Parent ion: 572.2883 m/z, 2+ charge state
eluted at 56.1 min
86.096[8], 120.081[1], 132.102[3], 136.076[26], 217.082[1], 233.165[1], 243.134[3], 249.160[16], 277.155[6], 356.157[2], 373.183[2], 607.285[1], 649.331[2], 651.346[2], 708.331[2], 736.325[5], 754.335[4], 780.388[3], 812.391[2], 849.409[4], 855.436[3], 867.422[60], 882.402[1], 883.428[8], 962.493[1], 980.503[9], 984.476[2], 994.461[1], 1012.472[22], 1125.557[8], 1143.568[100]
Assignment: YLSERYAEL
How sure: 99%
Modified residues: none; Bond coverage: 8 of 8; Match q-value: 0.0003; Residues the ladder does not order: none
Fragment ions: 132.102 is y1, 651.346 is y5, 780.388 is y6, 867.422 is y7, 980.503 is y8, 277.155 is b2, 649.331 is b5, 812.391 is b6, 883.428 is b7, 1012.472 is b8, 243.134 is y2-H2O, 849.409 is y7-H2O, 962.493 is y8-H2O, 994.461 is b8-H2O, 249.160 is a2, 855.436 is a7, 984.476 is a8, 1143.568 is prec, 217.082 is internal SE, 373.183 is internal SER, 86.096 is imm(L/I), 136.076 is imm(Y)

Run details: The specimen is from Homo sapiens. Conditions of this sample: run type: fraction series; strain: SK-N-MC expressing HLA-A*02:01; material: cells; health: Ewing sarcoma; treatment: untreated; extract: HLA class I peptides (bb7.2 immunoprecipitation); fraction: 10. The peptides under study were measured in the absence of a protease digestion step. Recorded on Orbitrap Fusion.